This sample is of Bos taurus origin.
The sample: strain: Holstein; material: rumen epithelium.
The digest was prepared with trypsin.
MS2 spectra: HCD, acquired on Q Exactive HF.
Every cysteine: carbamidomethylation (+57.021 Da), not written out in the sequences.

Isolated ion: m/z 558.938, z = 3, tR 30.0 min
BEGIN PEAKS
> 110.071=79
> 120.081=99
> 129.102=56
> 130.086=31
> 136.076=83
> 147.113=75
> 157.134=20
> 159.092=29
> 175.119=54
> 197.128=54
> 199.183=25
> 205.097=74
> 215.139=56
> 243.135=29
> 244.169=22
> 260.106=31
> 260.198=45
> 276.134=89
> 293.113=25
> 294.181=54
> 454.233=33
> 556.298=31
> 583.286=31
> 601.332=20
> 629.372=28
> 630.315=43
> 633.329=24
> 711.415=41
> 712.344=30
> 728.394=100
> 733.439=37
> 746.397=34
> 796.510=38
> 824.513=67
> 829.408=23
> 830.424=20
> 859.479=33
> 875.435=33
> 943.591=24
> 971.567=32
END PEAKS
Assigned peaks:
imm F 120.081
y1-H2O 129.102
y1-NH3 130.086
y1 147.113
b2 197.128
b4 454.233
b5-H2O 583.286
y5 630.315
y7 830.424
Rank 1: (+26.02)-LGQEFDEVTPDDRK
Conf.: 40%
Observed mass: 1673.792 Da